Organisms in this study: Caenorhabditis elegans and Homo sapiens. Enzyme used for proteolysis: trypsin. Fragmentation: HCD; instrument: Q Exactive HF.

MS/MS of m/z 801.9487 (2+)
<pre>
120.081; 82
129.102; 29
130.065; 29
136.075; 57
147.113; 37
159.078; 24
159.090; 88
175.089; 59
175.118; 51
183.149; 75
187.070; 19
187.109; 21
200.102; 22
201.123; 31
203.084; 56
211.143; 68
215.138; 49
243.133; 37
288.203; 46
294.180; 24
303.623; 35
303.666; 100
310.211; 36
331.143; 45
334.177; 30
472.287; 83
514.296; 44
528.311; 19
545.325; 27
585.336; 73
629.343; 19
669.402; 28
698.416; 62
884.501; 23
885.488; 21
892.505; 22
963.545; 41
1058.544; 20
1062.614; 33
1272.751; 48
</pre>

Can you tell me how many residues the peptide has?
The peptide is 15 residues long.

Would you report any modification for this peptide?
The answer is no.

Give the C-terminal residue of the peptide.
K, that is, lysine.

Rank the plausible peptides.
MAQPIVAFTVVEVAK - very high

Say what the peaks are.
immonium F = 120.081, y1-H2O+ = 129.102, y1+ = 147.113, a2+ = 175.089, y2-NH3+ = 201.123, b2+ = 203.084, internal-PIV = 310.211, b3+ = 331.143, y5+ = 545.325, y8+ = 892.505, y9+ = 963.545, y10+ = 1062.614, y12+ = 1272.751

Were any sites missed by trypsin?
Zero missed sites.